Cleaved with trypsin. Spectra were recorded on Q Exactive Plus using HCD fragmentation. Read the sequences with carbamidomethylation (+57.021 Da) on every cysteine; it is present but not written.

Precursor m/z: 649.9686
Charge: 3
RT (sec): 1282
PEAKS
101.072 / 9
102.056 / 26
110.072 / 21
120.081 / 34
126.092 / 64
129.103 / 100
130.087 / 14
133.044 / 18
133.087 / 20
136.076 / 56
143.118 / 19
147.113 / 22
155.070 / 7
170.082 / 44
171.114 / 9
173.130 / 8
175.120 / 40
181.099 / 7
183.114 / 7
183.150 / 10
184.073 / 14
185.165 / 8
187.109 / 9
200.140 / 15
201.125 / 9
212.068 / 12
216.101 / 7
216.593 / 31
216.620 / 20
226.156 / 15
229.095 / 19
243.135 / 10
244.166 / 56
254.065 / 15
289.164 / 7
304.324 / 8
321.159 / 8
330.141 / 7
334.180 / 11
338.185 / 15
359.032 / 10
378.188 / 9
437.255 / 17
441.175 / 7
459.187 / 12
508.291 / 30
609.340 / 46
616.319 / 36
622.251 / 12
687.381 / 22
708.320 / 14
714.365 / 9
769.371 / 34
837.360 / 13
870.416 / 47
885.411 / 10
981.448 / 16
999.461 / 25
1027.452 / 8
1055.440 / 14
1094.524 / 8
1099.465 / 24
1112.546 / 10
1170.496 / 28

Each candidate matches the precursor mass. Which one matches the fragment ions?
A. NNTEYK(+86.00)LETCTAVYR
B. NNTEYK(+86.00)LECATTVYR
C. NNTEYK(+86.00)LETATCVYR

A, namely NNTEYK(+86.00)LETCTAVYR. The b and y ion matches total 13 for A, 10 for B and 11 for C.

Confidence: 0.99
Fragment matches:
102.056: imm(E)
133.044: imm(C(cam))
136.076: imm(Y)
175.120: y1
212.068: b2-NH3
229.095: b2
321.159: y2-NH3
330.141: b3
334.180: int AVY
338.185: y2
437.255: y3
441.175: b4-H2O
459.187: b4
508.291: y4
609.340: y5
622.251: b5
769.371: y6
870.416: y7
981.448: y8-H2O
999.461: y8
1112.546: y9